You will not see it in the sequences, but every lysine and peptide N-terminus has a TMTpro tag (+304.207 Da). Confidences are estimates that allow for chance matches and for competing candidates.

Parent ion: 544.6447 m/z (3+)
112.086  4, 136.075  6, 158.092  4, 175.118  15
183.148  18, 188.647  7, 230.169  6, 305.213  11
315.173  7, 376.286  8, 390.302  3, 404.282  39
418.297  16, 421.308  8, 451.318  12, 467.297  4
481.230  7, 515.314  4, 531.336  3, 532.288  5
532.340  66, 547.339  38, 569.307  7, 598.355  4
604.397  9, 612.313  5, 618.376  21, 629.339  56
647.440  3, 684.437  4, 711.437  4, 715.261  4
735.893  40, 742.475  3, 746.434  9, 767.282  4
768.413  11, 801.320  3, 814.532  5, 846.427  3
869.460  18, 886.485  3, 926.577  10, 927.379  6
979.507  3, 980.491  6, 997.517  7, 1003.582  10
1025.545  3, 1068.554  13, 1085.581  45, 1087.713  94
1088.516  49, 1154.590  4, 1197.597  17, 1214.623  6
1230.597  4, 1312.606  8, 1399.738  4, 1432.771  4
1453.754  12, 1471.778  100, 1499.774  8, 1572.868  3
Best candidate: LEAQTRPFD(-18.01)IR
Estimated confidence: probable, 85%
Also possible: none of these - outside chance, 15%
Mods: dehydration on D9; Molecular formula: C67[13C]7H119N19[15N]2O20; Calculated mass: 1630.9116 Da; Error: +0.4 ppm; Matched intensity: 35%; Bond coverage: 7 of 10; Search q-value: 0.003; Protein: Myosin-6 (Myh6, Q02566); Location: 24-34; Species: Mus musculus; Residues whose order the peaks leave open: T5-R6, F8-I10
Explained peaks:
| m/z | ion |
|---|---|
| 112.09 | R-NH3 immonium |
| 158.09 | y1-NH3 |
| 175.12 | y1 |
| 305.21 | whole tag |
| 315.17 | y5++ |
| 390.30 | a1 |
| 418.30 | b1 |
| 532.29 | y4 |
| 547.34 | b2 |
| 612.31 | y5-NH3 |
| 618.38 | b3 |
| 629.34 | y5 |
| 746.43 | b4 |
| 768.41 | y6-NH3 |
| 869.46 | y7-NH3 |
| 886.49 | y7 |
| 997.52 | y8-NH3 |
| 1003.58 | b6 |
| 1068.55 | y9-NH3 |
| 1085.58 | y9 |
| 1197.60 | y10-NH3 |
| 1214.62 | y10 |

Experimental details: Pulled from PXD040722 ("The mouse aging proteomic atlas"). The analysed material came from Mus musculus. The sample: strain: C57BL/6J; genotype: wild type; mixed in run: ages 6, 15, 24 and 30 months. The digest was prepared with trypsin. Data acquired on Orbitrap Fusion Lumos.